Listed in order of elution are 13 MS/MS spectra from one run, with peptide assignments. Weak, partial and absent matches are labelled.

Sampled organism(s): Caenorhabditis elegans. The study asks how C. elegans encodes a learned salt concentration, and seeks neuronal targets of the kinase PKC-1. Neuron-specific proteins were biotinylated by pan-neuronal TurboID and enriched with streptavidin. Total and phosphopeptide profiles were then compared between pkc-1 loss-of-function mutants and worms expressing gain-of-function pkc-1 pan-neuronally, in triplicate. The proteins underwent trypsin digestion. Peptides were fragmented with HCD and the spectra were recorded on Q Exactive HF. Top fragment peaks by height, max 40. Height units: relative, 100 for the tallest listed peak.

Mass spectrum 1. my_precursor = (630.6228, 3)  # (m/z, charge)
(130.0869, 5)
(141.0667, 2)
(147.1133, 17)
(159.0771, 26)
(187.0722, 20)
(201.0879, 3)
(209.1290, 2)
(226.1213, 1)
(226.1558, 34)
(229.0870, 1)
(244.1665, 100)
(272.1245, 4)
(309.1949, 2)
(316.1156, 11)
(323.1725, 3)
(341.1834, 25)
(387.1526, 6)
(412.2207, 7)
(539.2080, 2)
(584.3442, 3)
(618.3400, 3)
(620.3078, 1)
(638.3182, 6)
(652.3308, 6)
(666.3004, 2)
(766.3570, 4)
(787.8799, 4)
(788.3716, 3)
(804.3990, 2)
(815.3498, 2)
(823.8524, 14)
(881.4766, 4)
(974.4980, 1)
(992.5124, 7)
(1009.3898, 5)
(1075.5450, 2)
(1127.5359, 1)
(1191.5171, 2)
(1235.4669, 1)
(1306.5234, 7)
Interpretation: DAEAST(+79.97)PKEPEAPKDPK
Confidence: likely
Also possible: DAEAS(+79.97)TPKEPEAPKDPK - unlikely
Localization is not certain.
Peak identities (top candidate):
ion	m/z
y2	244.17
y2-18	226.16
a2	159.08
y3-18	341.18
b2	187.07
y1	147.11
b15^2+	823.85
b3	316.12
internal-APKD	412.22
y9-18	992.51
b12	1306.52
b4	387.15
internal-PEAPKD	638.32
internal-PKEPEA	652.33
y1-17	130.09
b9	1009.39
y8	881.48
internal-AEA	272.12
y14^2+	787.88
internal-AE	201.09
y5	584.34
y11^2+	618.34

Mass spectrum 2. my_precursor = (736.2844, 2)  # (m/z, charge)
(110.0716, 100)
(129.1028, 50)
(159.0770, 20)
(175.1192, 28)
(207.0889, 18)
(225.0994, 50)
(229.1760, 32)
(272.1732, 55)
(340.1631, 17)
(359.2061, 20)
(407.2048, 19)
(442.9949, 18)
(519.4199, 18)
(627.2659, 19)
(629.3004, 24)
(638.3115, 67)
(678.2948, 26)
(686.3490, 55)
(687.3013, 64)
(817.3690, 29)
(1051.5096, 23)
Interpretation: HSS(+79.97)LGGS(+79.97)PTESPR
Confidence: probable
Also possible: HS(+79.97)SLGGS(+79.97)PTESPR - unlikely
Localization is not certain.
Peak identities (top candidate):
ion	m/z
imm. H	110.07
prec-98^2+	687.30
y6	686.35
y2	272.17
b2	225.10
y1	175.12
y3	359.21
b4-98	407.20
b2-18	207.09

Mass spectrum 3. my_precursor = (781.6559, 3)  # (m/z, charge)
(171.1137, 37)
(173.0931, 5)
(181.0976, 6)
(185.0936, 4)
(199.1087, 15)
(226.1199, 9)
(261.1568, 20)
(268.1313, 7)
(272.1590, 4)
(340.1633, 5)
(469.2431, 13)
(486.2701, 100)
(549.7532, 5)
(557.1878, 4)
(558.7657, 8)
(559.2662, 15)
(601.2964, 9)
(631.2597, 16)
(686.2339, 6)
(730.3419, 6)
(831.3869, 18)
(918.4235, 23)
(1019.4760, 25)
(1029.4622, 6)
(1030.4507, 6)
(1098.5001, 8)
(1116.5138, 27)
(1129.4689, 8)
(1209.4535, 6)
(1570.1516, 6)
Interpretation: VATTAEDS(+79.97)DGEAPTSTEDPQNK
Confidence: possible
Also possible: VATT(+79.97)AEDSDGEAPTSTEDPQNK - unlikely; VAT(+79.97)TAEDSDGEAPTSTEDPQNK - unlikely
Localization is not certain.
Peak identities (top candidate):
ion	m/z
y4	486.27
b2	171.11
y10	1116.51
y9	1019.48
y8	918.42
y2	261.16
y7	831.39
internal-PTSTED	631.26
internal-PT	199.11
y4-17	469.24
internal-PQ	226.12
y5	601.30
y10-18	1098.50
y10^2+	558.77
b12-98	1129.47
internal-PT-18	181.10
y6	730.34
internal-PQN	340.16
y10-18^2+	549.75
internal-AT	173.09
b3	272.16

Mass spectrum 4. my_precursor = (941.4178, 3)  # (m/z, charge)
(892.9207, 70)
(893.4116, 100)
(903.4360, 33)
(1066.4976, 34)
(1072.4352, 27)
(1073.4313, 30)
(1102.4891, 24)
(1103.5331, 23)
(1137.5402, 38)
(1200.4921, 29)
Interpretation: AISDHHELYAQTQQGAGSSTSNQS(+79.97)PK
Confidence: unlikely
Also possible: AISDHHELYAQTQQGAGSSTS(+79.97)NQSPK - unlikely; AISDHHELYAQTQQGAGSS(+79.97)TSNQSPK - unlikely; AISDHHELYAQTQQGAGS(+79.97)STSNQSPK - unlikely
Localization is not certain.
Peak identities (top candidate):
ion	m/z
b10	1137.54
b9	1066.50
b8	903.44
y10 isotope	1073.43
y12	1200.49
y10	1072.44

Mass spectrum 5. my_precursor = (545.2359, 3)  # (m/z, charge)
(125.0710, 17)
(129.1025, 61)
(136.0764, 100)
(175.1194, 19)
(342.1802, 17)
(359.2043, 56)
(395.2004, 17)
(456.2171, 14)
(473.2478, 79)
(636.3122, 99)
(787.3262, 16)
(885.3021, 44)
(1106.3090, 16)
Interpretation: KS(+79.97)PTEM(+15.99)DLYNPSR
Confidence: likely
Also possible: KSPT(+79.97)EM(+15.99)DLYNPSR - unlikely
Localization is not certain.
Peak identities (top candidate):
ion	m/z
imm. Y	136.08
y5	636.31
y4	473.25
y3	359.20
b7	885.30
y1	175.12
y3-17	342.18
b7-98	787.33
y4-17	456.22

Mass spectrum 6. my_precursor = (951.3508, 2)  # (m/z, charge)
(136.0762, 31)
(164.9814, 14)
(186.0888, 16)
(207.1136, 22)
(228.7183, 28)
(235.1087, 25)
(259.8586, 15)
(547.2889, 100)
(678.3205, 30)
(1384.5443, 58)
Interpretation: YAGQYS(+79.97)DDEDMPTSSR
Confidence: probable
Peak identities:
ion	m/z
y5	547.29
y12-98	1384.54
imm. Y	136.08
y6	678.32
b2	235.11
a2	207.11
internal-GQ	186.09

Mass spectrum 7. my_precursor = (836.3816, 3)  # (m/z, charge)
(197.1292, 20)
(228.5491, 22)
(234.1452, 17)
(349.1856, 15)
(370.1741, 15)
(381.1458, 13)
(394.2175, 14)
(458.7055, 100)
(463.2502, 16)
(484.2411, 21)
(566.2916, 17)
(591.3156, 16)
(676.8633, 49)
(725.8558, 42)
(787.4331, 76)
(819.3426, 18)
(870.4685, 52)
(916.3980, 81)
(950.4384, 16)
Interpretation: ANSGEDPVSAEPGSGAIT(+79.97)PVQTQSK
Confidence: probable
Peak identities:
ion	m/z
y7	787.43
y8-98	870.47
y14-98^2+	676.86
y14^2+	725.86
internal-PVSAE	484.24
internal-PV	197.13
y2	234.15
y8-18	950.44
y5	591.32
y4	463.25
internal-PGSGA	370.17
y7^2+	394.22

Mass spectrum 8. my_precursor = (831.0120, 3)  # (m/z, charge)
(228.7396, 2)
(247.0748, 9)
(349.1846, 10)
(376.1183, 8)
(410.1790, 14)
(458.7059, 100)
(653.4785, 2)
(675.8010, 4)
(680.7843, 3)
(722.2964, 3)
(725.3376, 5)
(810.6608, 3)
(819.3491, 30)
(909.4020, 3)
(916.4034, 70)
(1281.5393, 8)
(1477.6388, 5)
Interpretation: MDELEKYSSES(+79.97)PVPPEEDSSR
Confidence: likely
Also possible: MDELEKYSS(+79.97)ESPVPPEEDSSR - unlikely; MDELEKYS(+79.97)SESPVPPEEDSSR - unlikely
Localization is not certain.
Peak identities (top candidate):
ion	m/z
y8^2+	458.71
y8	916.40
y7	819.35
y7^2+	410.18
y3	349.18
b2	247.07
b3	376.12
b11-98	1281.54
y6	722.30
b7	909.40

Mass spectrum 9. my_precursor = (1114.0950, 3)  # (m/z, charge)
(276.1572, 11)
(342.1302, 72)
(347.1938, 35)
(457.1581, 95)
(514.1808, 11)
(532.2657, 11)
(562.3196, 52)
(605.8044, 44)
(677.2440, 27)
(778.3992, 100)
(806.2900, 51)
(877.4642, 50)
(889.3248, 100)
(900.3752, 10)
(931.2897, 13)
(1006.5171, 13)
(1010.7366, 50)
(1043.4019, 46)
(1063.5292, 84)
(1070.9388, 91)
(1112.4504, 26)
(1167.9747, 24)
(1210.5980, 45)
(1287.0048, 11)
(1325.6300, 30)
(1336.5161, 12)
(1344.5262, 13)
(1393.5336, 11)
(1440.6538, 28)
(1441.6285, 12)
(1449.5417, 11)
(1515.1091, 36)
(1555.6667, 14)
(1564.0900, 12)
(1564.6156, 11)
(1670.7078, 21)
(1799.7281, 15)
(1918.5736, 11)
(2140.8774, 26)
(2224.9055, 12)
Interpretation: VNPDEDGYET(+79.97)PEDEDDDDFGEVSESKAEK
Confidence: confident
Peak identities:
ion	m/z
y7	778.40
internal-PDED	457.16
y19^2+	1070.94
y10	1063.53
internal-PDE	342.13
y5	562.32
y8	877.46
y11	1210.60
y11^2+	605.80
y27-98^2+	1515.11
y3	347.19
y12	1325.63
y13	1440.65
internal-PDEDGY	677.24
y20-98^2+	1112.45
y19	2140.88
y15	1670.71
y16	1799.73
y14	1555.67
y24-98^2+	1344.53
y9	1006.52
y27^2+	1564.09
y10^2+	532.27
y25-17^2+	1449.54
y24^2+	1393.53
internal-PDEDG	514.18
y2	276.16
y23-98^2+	1287.00
y16^2+	900.38

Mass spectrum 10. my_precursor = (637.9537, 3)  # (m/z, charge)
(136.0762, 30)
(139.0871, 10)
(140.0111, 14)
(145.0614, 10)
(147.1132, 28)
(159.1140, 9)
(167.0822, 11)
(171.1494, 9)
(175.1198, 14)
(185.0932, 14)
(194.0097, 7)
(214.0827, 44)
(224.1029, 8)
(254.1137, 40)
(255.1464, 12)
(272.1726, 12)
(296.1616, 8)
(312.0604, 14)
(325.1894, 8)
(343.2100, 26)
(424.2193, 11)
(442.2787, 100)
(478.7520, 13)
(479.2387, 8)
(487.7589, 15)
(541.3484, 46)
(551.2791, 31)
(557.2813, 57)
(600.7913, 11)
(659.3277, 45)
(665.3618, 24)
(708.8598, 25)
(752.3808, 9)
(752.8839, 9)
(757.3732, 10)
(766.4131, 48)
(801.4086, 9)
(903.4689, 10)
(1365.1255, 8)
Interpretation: SGS(+79.97)PSVVEDAHTLQNYK
Confidence: probable
Also possible: S(+79.97)GSPSVVEDAHTLQNYK - unlikely
Localization is not certain.
Peak identities (top candidate):
ion	m/z
y6	766.41
y11^2+	659.33
b3-98	214.08
imm. Y	136.08
y1	147.11
y12^2+	708.86
y5	665.36
y8^2+	487.76
b3	312.06
internal-PS	185.09
y8-18^2+	478.75
y10-18^2+	600.79
internal-PS-18	167.08
y3	424.22
b2	145.06
y7	903.47
y13^2+ isotope	752.88
y13^2+	752.38

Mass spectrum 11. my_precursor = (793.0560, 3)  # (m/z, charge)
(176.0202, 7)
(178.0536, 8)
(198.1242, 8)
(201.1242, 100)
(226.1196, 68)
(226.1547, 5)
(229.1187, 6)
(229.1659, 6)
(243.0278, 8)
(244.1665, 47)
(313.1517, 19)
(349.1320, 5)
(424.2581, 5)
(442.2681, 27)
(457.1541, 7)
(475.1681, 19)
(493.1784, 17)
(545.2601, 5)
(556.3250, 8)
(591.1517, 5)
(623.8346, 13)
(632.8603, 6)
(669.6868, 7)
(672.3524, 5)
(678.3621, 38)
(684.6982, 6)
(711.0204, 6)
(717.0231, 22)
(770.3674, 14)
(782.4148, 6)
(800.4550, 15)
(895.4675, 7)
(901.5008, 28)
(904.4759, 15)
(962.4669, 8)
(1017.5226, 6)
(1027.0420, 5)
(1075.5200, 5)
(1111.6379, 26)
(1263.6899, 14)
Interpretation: DIPQSSADALTS(+79.97)PITTKEPTPK
Confidence: likely
Also possible: DIPQSSADALT(+79.97)SPITTKEPTPK - unlikely
Localization is not certain.
Peak identities (top candidate):
ion	m/z
a2	201.12
internal-PQ	226.12
y2	244.17
y8	901.50
y4	442.27
y10	1111.64
y20^3+	717.02
internal-PQS	313.15
y7	800.46
y10^2+	556.33
y18^2+	962.47
internal-PQ-28	198.12
b2	229.12
y14^2+	782.41
y4-18	424.26
y2-18	226.15

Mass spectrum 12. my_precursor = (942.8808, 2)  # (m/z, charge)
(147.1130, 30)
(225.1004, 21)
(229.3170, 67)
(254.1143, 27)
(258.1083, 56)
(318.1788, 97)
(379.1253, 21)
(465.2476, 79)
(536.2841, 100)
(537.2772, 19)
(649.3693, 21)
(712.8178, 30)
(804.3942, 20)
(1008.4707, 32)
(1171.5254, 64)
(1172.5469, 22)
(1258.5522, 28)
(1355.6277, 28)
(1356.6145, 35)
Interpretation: SSTSS(+79.97)PSYDEDIAFGNK
Confidence: likely
Also possible: SS(+79.97)TSSPSYDEDIAFGNK - unlikely
Localization is not certain.
Peak identities (top candidate):
ion	m/z
y5	536.28
y3	318.18
y4	465.25
y10	1171.53
b3-18	258.11
y9	1008.47
y1	147.11
y13-98^2+	712.82
y12	1355.63
y11	1258.55
y6	649.37

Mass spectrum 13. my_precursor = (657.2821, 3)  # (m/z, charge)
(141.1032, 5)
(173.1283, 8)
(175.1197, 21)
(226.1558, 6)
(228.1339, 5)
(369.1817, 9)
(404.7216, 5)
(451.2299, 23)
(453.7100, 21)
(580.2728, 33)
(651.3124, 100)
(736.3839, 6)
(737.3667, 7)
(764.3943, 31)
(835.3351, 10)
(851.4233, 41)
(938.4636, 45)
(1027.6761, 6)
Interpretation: LNKS(+79.97)GEGS(+79.97)VSSLAEFER
Confidence: confident
Peak identities:
ion	m/z
y5	651.31
y8	938.46
y7	851.42
y4	580.27
y6	764.39
y3	451.23
y1	175.12
b8-98	835.34
b2	228.13